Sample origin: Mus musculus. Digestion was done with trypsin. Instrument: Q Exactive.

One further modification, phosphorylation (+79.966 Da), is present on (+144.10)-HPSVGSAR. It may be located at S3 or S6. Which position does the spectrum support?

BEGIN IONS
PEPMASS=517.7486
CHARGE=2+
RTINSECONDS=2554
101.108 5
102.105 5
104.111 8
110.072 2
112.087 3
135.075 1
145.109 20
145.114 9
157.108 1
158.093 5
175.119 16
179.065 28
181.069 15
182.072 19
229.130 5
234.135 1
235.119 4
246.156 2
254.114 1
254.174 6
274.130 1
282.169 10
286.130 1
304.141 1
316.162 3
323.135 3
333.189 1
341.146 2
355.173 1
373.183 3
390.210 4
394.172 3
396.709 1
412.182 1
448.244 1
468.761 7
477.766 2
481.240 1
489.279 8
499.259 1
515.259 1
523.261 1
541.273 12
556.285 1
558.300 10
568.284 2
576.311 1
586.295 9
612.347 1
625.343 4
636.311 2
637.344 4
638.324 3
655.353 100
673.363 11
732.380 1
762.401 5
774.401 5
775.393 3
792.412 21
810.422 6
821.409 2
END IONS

Site assignment: S3 ((+144.10)-HPS(+79.97)VGSAR). Ion(s) y3 at 333.189, y4 at 390.210 and y5 at 489.279: match for S3, no match for S6.

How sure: 99%
Fragment annotation: {"175.12": "y1", "246.16": "y2", "333.19": "y3", "390.21": "y4", "489.28": "y5", "282.17": "b1", "157.11": "y1-H2O", "158.09": "y1-NH3", "229.13": "y2-NH3", "316.16": "y3-NH3", "373.18": "y4-NH3", "558.30": "y6-H3PO4", "655.35": "y7-H3PO4", "448.24": "b3-H3PO4", "762.40": "b7-H3PO4", "254.17": "a1", "468.76": "precursor-H3PO4 2+", "110.07": "imm H", "112.09": "imm R-NH3", "145.11": "tag ion"}